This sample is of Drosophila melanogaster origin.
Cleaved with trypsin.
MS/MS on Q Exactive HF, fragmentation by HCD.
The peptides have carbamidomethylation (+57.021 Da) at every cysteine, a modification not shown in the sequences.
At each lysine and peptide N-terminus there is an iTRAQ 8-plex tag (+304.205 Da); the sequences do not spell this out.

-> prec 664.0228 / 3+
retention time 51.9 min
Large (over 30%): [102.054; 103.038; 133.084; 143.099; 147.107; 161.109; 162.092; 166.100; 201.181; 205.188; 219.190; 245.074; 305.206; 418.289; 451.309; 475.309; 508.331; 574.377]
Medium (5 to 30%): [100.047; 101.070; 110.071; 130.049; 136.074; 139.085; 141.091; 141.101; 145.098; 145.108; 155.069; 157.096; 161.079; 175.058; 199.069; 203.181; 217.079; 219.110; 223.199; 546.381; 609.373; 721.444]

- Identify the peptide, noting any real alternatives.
  IGVFAEDEDTTGK
Confidence in the match: near certain

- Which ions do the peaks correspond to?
  102.054 → imm. E
305.206 → tag ion
418.289 → b1
451.309 → y1
475.309 → b2
508.331 → y2
546.381 → a3
574.377 → b3
609.373 → y3
721.444 → b4